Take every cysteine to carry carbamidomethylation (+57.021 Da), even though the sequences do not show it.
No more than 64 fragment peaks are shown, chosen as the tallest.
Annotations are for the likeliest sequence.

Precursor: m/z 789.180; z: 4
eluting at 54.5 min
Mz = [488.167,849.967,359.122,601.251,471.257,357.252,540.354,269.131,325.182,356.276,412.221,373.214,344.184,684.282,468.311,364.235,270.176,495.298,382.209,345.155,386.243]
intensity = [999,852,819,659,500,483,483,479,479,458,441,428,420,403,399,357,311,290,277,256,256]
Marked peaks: [(357.252, "y3"), (849.967, "y16^2"), (359.122, "b3"), (488.167, "b4"), (601.251, "b5"), (344.184, "int ELT"), (364.235, "int HLL"), (373.214, "int TIAS")]
Putative peptide: NDEELTKLLGGATIASGGVMPNIHQHLLPK (uncertain, 60%)
Observed mass: 3152.691 Da

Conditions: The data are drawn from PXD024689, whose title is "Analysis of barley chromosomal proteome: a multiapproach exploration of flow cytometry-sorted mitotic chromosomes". Sample species: Hordeum vulgare. Sample conditions: strain: Morex. The peptides result from digestion with trypsin. Instrument | maXis.